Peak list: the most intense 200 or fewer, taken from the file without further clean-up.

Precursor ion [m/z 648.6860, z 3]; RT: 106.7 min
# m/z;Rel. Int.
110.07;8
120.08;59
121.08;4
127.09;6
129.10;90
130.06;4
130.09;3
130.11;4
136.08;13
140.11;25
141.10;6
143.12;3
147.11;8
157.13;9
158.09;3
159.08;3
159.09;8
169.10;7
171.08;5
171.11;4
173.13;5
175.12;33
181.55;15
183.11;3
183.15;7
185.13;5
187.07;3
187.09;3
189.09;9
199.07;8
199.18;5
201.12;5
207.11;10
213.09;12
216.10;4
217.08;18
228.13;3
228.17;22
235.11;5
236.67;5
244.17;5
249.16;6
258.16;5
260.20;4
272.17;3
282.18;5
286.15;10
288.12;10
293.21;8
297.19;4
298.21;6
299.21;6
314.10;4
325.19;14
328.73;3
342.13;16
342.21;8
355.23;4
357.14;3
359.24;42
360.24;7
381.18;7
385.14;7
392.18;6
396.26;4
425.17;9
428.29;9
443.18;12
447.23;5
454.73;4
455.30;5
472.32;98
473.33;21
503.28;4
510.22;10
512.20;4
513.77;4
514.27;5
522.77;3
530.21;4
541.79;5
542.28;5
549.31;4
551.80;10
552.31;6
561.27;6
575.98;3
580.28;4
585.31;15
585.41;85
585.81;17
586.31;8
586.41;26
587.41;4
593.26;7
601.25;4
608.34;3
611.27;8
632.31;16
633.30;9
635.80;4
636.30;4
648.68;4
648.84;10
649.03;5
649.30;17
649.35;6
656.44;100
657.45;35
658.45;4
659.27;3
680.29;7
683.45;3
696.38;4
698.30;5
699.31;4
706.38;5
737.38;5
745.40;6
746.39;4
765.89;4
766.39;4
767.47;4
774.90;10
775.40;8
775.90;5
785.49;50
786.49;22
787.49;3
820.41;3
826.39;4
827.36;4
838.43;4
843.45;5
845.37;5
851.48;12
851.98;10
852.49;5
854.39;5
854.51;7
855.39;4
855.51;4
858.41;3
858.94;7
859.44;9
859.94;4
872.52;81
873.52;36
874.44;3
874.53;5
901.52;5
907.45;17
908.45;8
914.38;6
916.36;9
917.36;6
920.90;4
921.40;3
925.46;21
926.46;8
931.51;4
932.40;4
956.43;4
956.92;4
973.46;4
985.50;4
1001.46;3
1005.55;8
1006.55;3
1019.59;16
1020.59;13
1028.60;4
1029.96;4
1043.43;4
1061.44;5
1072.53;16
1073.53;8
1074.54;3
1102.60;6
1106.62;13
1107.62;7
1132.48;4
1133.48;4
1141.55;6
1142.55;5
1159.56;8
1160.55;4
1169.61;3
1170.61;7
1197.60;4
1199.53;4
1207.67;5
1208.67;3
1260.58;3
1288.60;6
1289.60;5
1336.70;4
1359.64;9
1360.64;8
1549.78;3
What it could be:
- VKPAPDETSFSEALLK[Propionyl]R (highly likely)
Monoisotopic mass: 1943.0364 Da
Error: -0.1 ppm
Cleavages seen: 13 of 16
Protein match: Interleukin enhancer-binding factor 2 (ILF2, Q12905)
Residues the ladder does not order: V1-K2, P3-A4, P5-D6
Annotation:
- 120.08: imm. F
- 121.08: imm. F M+1
- 141.10: internal-PA-CO
- 157.13: internal-AL-CO
- 158.09: y1-NH3
- 169.10: internal-PA
- 171.08: internal-TS-H2O
- 175.12: y1
- 185.13: internal-AL
- 189.09: internal-TS
- 199.07: internal-SE-H2O
- 207.11: internal-SF-CO
- 213.09: internal-PD
- 217.08: internal-SE
- 228.17: b2
- 235.11: internal-SF
- 236.67: y3²⁺
- 288.12: internal-SEA
- 293.21: y4²⁺
- 297.19: internal-KPA
- 298.21: internal-LK[Propionyl]
- 328.73: y5²⁺
- 342.13: internal-PDE
- 342.21: y2-NH3
- 359.24: y2
- 360.24: y2 M+1
- 381.18: internal-PAPD
- 396.26: b4
- 443.18: internal-PDET
- 455.30: y3-NH3
- 472.32: y3
- 473.33: y3 M+1
- 510.22: internal-PAPDE
- 530.21: internal-PDETS
- 580.28: b11²⁺
- 585.41: y4
- 586.41: y4 M+1
- 587.41: y4 M+2
- 608.34: b6
- 611.27: internal-PAPDET
- 635.80: b12-H2O²⁺
- 636.30: b12-H2O²⁺ M+1
- 656.44: y5
- 657.45: y5 M+1
- 658.45: y5 M+2
- 737.38: b7
- 765.89: y13-H2O²⁺
- 766.39: y13-H2O²⁺ M+1
- 767.47: y6-H2O
- 774.90: y13²⁺
- 775.40: y13²⁺ M+1
- 775.90: y13²⁺ M+2
- 785.49: y6
- 786.49: y6 M+1
- 787.49: y6 M+2
- 838.43: b8
- 854.51: y7-H2O
- 855.51: y7-H2O M+1
- 858.94: y15²⁺
- 859.44: y15²⁺ M+1
- 859.94: y15²⁺ M+2
- 872.52: y7
- 873.52: y7 M+1
- 874.53: y7 M+2
- 907.45: b9-H2O
- 908.45: b9-H2O M+1
- 925.46: b9
- 926.46: b9 M+1
- 1019.59: y8
- 1020.59: y8 M+1
- 1072.53: b10
- 1073.53: b10 M+1
- 1074.54: b10 M+2
- 1106.62: y9
- 1107.62: y9 M+1
- 1141.55: b11-H2O
- 1142.55: b11-H2O M+1
- 1159.56: b11
- 1160.55: b11 M+1
- 1207.67: y10
- 1208.67: y10 M+1
- 1288.60: b12
- 1289.60: b12 M+1
- 1336.70: y11
- 1359.64: b13
- 1360.64: b13 M+1

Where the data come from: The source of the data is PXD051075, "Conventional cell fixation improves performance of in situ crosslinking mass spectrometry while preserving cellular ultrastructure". The study's record names Escherichia coli and Homo sapiens. Experimental condition: strain: A549; material: cells; treatment: 4% formaldehyde fixation; dose: 1 mM labeling reagent; time: 30 min labeling; medium: Ham's F-12K with 10% FBS. Enzymatic digestion was performed using trypsin. The measurements used Orbitrap Eclipse as the mass spectrometer and HCD for fragmentation.